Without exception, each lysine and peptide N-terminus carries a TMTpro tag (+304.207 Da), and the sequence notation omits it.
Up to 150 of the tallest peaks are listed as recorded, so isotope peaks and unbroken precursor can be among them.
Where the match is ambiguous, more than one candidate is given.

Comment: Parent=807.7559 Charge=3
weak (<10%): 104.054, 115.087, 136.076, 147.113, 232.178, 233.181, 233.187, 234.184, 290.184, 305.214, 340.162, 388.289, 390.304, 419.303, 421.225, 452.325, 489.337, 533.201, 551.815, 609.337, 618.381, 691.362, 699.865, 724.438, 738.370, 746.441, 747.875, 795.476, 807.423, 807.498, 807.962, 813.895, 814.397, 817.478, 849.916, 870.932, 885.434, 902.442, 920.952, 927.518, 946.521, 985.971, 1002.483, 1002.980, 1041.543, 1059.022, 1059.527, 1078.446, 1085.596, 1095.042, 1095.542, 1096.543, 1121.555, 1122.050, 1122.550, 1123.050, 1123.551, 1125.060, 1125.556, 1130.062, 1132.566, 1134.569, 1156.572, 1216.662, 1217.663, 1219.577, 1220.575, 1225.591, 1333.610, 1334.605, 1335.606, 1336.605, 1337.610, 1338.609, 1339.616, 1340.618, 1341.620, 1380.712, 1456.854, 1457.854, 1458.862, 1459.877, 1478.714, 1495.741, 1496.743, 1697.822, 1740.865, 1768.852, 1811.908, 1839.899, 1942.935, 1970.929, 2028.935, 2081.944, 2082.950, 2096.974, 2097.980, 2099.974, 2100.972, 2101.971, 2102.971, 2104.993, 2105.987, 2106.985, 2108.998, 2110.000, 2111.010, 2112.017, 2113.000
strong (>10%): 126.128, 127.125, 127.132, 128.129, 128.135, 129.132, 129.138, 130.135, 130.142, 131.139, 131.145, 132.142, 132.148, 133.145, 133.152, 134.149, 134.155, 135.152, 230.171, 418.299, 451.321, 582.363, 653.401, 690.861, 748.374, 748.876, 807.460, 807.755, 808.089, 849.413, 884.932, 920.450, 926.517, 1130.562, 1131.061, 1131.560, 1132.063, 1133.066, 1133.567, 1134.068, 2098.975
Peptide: LAEQAERYDDMAAAMK - almost certain
Molecular formula: C91[13C]14H171N23[15N]4O33S2 | Calculated monoisotopic mass: 2420.2325 Da | Precursor mass error: +5.5 ppm | Share of listed intensity explained: 76% | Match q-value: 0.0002
Ions assigned: imm. M at 104.054, reporter ion at 126.128, reporter ion at 127.125, reporter ion at 127.132, reporter ion at 128.129, reporter ion at 128.135, reporter ion at 129.132, reporter ion at 129.138, reporter ion at 130.135, reporter ion at 130.142, reporter ion at 131.139, reporter ion at 131.145, reporter ion at 132.142, reporter ion at 132.148, reporter ion at 133.145, reporter ion at 133.152, reporter ion at 134.149, reporter ion at 134.155, reporter ion at 135.152, imm. Y at 136.076, tag ion at 305.214, a1+ at 390.304, b1+ at 418.299, b1+ isotope at 419.303, y1+ at 451.321, y1+ isotope at 452.325, b2+ at 489.337, b7++ at 551.815, y2+ at 582.363, b3+ at 618.381, y3+ at 653.401, b9++ at 690.861, b9++ isotope at 691.362, y4+ at 724.438, y10++ at 738.370, b4+ at 746.441, b10++ at 748.374, b10++ isotope at 748.876, y5+ at 795.476, parent+++ at 807.755, parent+++ isotope at 808.089, b11++ at 813.895, b11++ isotope at 814.397, b5+ at 817.478, b12++ at 849.413, b12++ isotope at 849.916, b13++ at 884.932, b13++ isotope at 885.434, y13++ at 902.442, b14++ at 920.450, b14++ isotope at 920.952, y6+ at 926.517, y6+ isotope at 927.518, b6+ at 946.521, b15++ at 985.971, y15++ at 1002.483, y15++ isotope at 1002.980, y7+ at 1041.543, b7-NH3+ at 1085.596, y8+ at 1156.572, b9+ at 1380.712, b10-NH3+ at 1478.714, b10+ at 1495.741, b10+ isotope at 1496.743, b12+ at 1697.822, a13+ at 1740.865, b13+ at 1768.852, a14+ at 1811.908, b14+ at 1839.899, a15+ at 1942.935, b15+ at 1970.929

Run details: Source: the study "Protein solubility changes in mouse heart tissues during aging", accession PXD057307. Organism of origin: Mus musculus. Sample details: material: heart tissue; fraction: 31. Digestion enzyme: trypsin. The instrument was Q Exactive HF, and the fragmentation method was HCD.